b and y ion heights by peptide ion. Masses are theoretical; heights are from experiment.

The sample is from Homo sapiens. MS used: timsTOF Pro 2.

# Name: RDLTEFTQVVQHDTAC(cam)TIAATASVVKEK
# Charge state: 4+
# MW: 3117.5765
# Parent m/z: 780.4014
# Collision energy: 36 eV
276.16 / 0.46 <y2>
404.25 / 0.39 <y3>
466.77 / 0.29 <y9^2+>
486.27 / 0.22 <b4>
496.25 / 0.58 <b8^2+>
502.29 / 0.67 <y10^2+>
503.32 / 0.25 <y4>
545.78 / 0.29 <b9^2+>
558.83 / 0.47 <y11^2+>
602.39 / 0.43 <y5>
609.36 / 0.15 <y12^2+>
615.31 / 0.66 <b5>
659.34 / 0.45 <b11^2+>
689.42 / 0.32 <y6>
727.87 / 0.33 <b12^2+>
760.46 / 0.50 <y7>
762.38 / 0.18 <b6>
785.39 / 0.39 <b13^2+>
832.93 / 0.35 <y16^2+>
835.91 / 0.18 <b14^2+>
861.50 / 0.56 <y8>
863.43 / 0.42 <b7>
871.43 / 0.47 <b15^2+>
901.46 / 0.53 <y17^2+>
932.54 / 1.00 <y9>
951.44 / 0.85 <b16^2+>
965.49 / 0.25 <y18^2+>
991.48 / 0.40 <b8>
1001.97 / 0.46 <b17^2+>
1003.58 / 0.49 <y10>
1015.02 / 0.45 <y19^2+>
1058.51 / 0.25 <b18^2+>
1064.56 / 0.46 <y20^2+>
1090.55 / 0.36 <b9>
1094.03 / 0.47 <b19^2+>
1116.66 / 0.40 <y11>
1129.55 / 0.25 <b20^2+>
1180.07 / 0.22 <b21^2+>
1189.62 / 0.33 <b10>
1217.71 / 0.25 <y12>
1454.74 / 0.26 <b12>

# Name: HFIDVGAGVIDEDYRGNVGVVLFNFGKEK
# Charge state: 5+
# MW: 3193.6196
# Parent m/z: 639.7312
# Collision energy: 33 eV
285.13 / 0.71 <b2>
398.22 / 0.60 <b3>
404.25 / 0.65 <y3>
461.27 / 0.60 <y4>
505.28 / 0.40 <b10^2+>
513.25 / 1.00 <b4>
541.31 / 0.53 <y9^2+>
590.84 / 0.52 <y10^2+>
608.34 / 0.68 <y5>
612.31 / 0.36 <b5>
627.31 / 0.76 <b12^2+>
669.34 / 0.55 <b6>
722.38 / 0.36 <y6>
725.91 / 0.65 <y13^2+>
740.37 / 0.49 <b7>
797.39 / 0.68 <b8>
832.47 / 0.05 <y15^2+>
869.45 / 0.58 <y7>
896.46 / 0.33 <b9>
982.54 / 0.48 <y8>
1036.03 / 0.44 <y18^2+>
1081.60 / 0.37 <y9>
1093.55 / 0.53 <y19^2+>
1150.09 / 0.41 <y20^2+>
1180.67 / 0.29 <y10>
1237.69 / 0.28 <y11>

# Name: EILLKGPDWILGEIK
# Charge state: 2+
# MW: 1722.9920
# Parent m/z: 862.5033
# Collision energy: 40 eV
243.13 / 0.87 <b2>
356.22 / 0.70 <b3>
446.26 / 0.45 <y4>
469.30 / 0.89 <b4>
559.34 / 0.95 <y5>
866.50 / 0.31 <b8>
1127.61 / 1.00 <y10>
1255.70 / 0.62 <y11>
1368.79 / 0.95 <y12>

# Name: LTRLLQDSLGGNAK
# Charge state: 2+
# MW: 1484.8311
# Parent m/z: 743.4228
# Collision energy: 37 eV
218.15 / 0.60 <y2>
332.19 / 0.99 <y3>
389.21 / 0.53 <y4>
446.24 / 0.49 <y5>
559.32 / 1.00 <y6>
597.41 / 0.19 <b5>
646.35 / 0.38 <y7>
761.38 / 0.36 <y8>
840.49 / 0.31 <b7>
889.44 / 0.56 <y9>
927.53 / 0.73 <b8>
1002.52 / 0.73 <y10>
1040.61 / 0.44 <b9>
1097.63 / 0.35 <b10>
1115.61 / 0.34 <y11>
1339.73 / 0.26 <b13>

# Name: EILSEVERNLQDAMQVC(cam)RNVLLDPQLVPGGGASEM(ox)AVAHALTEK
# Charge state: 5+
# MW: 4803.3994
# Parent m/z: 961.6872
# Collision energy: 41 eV
377.20 / 0.33 <y3>
434.75 / 0.63 <y8^2+>
698.38 / 0.51 <y6>
713.86 / 0.54 <b12^2+>
749.38 / 0.26 <b13^2+>
769.42 / 0.34 <y7>
772.87 / 0.40 <y16^2+>
821.40 / 1.00 <y17^2+>
870.93 / 0.72 <y18^2+>
878.93 / 0.22 <b15^2+>
927.47 / 0.30 <y19^2+>
928.46 / 0.37 <b16^2+>
956.50 / 0.35 <b8>
991.50 / 0.24 <y20^2+>
1040.03 / 0.46 <y21^2+>
1097.54 / 0.28 <y22^2+>
1193.09 / 0.43 <b20^2+>
1215.60 / 0.58 <y11>
1249.63 / 0.49 <b21^2+>
1306.17 / 0.30 <b22^2+>
1363.68 / 0.52 <b23^2+>
1426.72 / 0.13 <b12>
1430.69 / 0.09 <y14>
1582.32 / 0.29 <b27^2+>
1641.79 / 0.24 <y17>

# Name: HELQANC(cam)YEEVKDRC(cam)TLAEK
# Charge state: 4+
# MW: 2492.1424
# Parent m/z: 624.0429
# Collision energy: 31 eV
254.63 / 0.11 <b4^2+>
267.11 / 0.23 <b2>
276.16 / 0.11 <y2>
290.15 / 0.07 <b5^2+>
347.17 / 0.13 <b6^2+>
347.19 / 0.07 <y3>
361.18 / 0.05 <y6^2+>
380.19 / 0.22 <b3>
427.18 / 0.41 <b7^2+>
439.23 / 0.11 <y7^2+>
460.28 / 0.06 <y4>
496.75 / 0.05 <y8^2+>
508.25 / 0.70 <b4>
508.72 / 0.08 <b8^2+>
560.79 / 0.20 <y9^2+>
561.32 / 0.05 <y5>
573.24 / 0.05 <b9^2+>
579.29 / 0.85 <b5>
610.33 / 0.35 <y10^2+>
637.76 / 0.03 <b10^2+>
674.85 / 0.35 <y11^2+>
687.29 / 0.04 <b11^2+>
693.33 / 0.53 <b6>
721.35 / 0.07 <y6>
739.37 / 1.00 <y12^2+>
751.34 / 0.01 <b12^2+>
808.85 / 0.06 <b13^2+>
820.90 / 0.97 <y13^2+>
853.36 / 0.39 <b7>
877.46 / 0.10 <y7>
886.90 / 0.02 <b14^2+>
900.92 / 0.33 <y14^2+>
957.94 / 0.28 <y15^2+>
992.48 / 0.09 <y8>
993.46 / 0.17 <y16^2+>
1016.43 / 0.08 <b8>
1017.44 / 0.01 <b16^2+>
1057.49 / 0.06 <y17^2+>
1073.99 / 0.04 <b17^2+>
1109.50 / 0.06 <b18^2+>
1114.03 / 0.01 <y18^2+>
1120.58 / 0.02 <y9>
1145.47 / 0.04 <b9>
1219.65 / 0.05 <y10>
1274.51 / 0.04 <b10>
1348.69 / 0.03 <y11>
1373.58 / 0.01 <b11>
1477.73 / 0.01 <y12>

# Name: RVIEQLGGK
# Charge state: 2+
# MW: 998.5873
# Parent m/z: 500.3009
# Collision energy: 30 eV
261.16 / 0.35 <y3>
369.26 / 0.42 <b3>
374.24 / 0.38 <y4>
498.30 / 0.84 <b4>
502.30 / 0.22 <y5>
626.36 / 0.87 <b5>
631.34 / 0.13 <y6>
739.45 / 0.45 <b6>
744.43 / 0.14 <y7>
796.47 / 1.00 <b7>
843.49 / 0.18 <y8>
853.49 / 0.25 <b8>

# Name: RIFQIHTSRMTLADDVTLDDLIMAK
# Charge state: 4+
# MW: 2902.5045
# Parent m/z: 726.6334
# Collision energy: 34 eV
349.19 / 0.51 <y3>
448.76 / 0.57 <b7^2+>
459.75 / 0.57 <y8^2+>
462.27 / 0.33 <y4>
492.27 / 0.61 <b8^2+>
545.32 / 0.23 <b4>
575.36 / 0.10 <y5>
658.40 / 0.24 <b5>
686.37 / 0.56 <b11^2+>
690.39 / 0.43 <y6>
742.91 / 0.55 <b12^2+>
778.43 / 0.40 <b13^2+>
805.41 / 1.00 <y7>
835.94 / 0.41 <b14^2+>
893.46 / 0.97 <b15^2+>
918.50 / 0.41 <y8>
942.99 / 0.62 <b16^2+>
993.51 / 0.78 <b17^2+>
1019.54 / 0.29 <y9>
1055.03 / 0.30 <y19^2+>
1118.61 / 0.08 <y10>
1165.08 / 0.26 <b20^2+>
1221.63 / 0.32 <b21^2+>

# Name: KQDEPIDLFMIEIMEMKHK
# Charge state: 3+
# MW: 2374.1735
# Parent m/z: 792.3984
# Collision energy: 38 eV
336.68 / 0.42 <y5^2+>
356.19 / 0.81 <b6^2+>
402.20 / 0.63 <y6^2+>
412.27 / 0.49 <y3>
413.70 / 0.84 <b7^2+>
458.74 / 0.73 <y7^2+>
470.24 / 0.86 <b8^2+>
501.23 / 0.31 <b4>
523.26 / 0.84 <y8^2+>
543.31 / 0.46 <y4>
543.78 / 0.14 <b9^2+>
598.28 / 0.60 <b5>
609.30 / 0.82 <b10^2+>
645.32 / 0.72 <y10^2+>
672.35 / 0.58 <y5>
711.37 / 0.47 <b6>
718.86 / 0.91 <y11^2+>
730.36 / 0.48 <b12^2+>
775.40 / 0.51 <y12^2+>
786.90 / 0.49 <b13^2+>
803.39 / 0.53 <y6>
826.39 / 0.43 <b7>
832.91 / 0.54 <y13^2+>
852.42 / 0.57 <b14^2+>
916.47 / 0.91 <y7>
916.94 / 0.50 <b15^2+>
937.98 / 0.69 <y15^2+>
939.48 / 0.90 <b8>
982.46 / 0.51 <b16^2+>
1002.50 / 0.66 <y16^2+>
1045.52 / 0.58 <y8>
1046.51 / 0.45 <b17^2+>
1060.02 / 1.00 <y17^2+>
1086.55 / 0.68 <b9>
1115.04 / 0.65 <b18^2+>
1124.05 / 0.80 <y18^2+>
1158.60 / 0.72 <y9>
1217.59 / 0.05 <b10>
1289.64 / 0.24 <y10>
1330.67 / 0.34 <b11>
1436.71 / 0.17 <y11>
1459.71 / 0.35 <b12>

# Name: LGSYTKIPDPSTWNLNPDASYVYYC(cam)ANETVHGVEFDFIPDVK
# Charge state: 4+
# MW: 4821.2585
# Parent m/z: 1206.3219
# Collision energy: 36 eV
458.26 / 0.37 <y4>
650.35 / 0.46 <b6>
763.43 / 0.23 <b7>
780.89 / 0.46 <b14^2+>
837.43 / 0.49 <b15^2+>
894.45 / 0.50 <b16^2+>
923.45 / 0.51 <y16^2+>
975.51 / 0.35 <b9>
1036.01 / 0.39 <b19^2+>
1120.52 / 0.36 <y19^2+>
1202.05 / 0.62 <y20^2+>
1208.62 / 1.00 <y10>
1210.59 / 0.20 <b22^2+>
1251.59 / 0.37 <y21^2+>
1373.66 / 0.51 <b24^2+>
1402.70 / 0.51 <y12>
1518.19 / 0.42 <y26^2+>
1631.76 / 0.42 <y28^2+>